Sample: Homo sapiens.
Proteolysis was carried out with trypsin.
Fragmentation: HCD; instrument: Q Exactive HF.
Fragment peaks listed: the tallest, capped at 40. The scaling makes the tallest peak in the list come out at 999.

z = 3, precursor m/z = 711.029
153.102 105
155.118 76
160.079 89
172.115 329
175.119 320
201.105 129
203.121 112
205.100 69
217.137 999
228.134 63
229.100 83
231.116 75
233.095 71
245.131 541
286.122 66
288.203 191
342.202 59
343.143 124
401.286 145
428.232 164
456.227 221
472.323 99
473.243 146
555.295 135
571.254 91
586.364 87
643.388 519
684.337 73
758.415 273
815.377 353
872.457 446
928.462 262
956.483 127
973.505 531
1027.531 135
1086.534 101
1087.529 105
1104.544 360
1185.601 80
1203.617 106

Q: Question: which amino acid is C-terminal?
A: R (arginine).

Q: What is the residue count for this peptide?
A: Residue count: 20.

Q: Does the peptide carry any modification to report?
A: The answer is no.

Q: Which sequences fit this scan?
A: MLLDPMGGIVMTNDGNAILR (prob. 0.99)

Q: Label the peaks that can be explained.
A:
175.119: y1+
201.105: PM-CO internal
203.121: VM-CO internal
205.100: MT-CO internal
217.137: a2+
228.134: GGI internal
229.100: PM internal
231.116: VM internal
233.095: MT internal
245.131: b2+
286.122: PMG internal
288.203: y2+
342.202: LLD internal
343.143: PMGG internal
401.286: y3+
456.227: PMGGI internal
472.323: y4+
473.243: b4+
555.295: PMGGIV internal
586.364: y5+
643.388: y6+
758.415: y7+
815.377: b8+
872.457: y8+
928.462: b9+
956.483: y9-NH3+
973.505: y9+
1027.531: b10+
1086.534: y10-H2O+
1087.529: y10-H2O+ M+1
1104.544: y10+
1185.601: y11-H2O+
1203.617: y11+

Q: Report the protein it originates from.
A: T-complex protein 1 subunit gamma (CCT3, P49368), residues 49 to 68.

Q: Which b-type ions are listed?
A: b2, b4, b8, b9 and b10.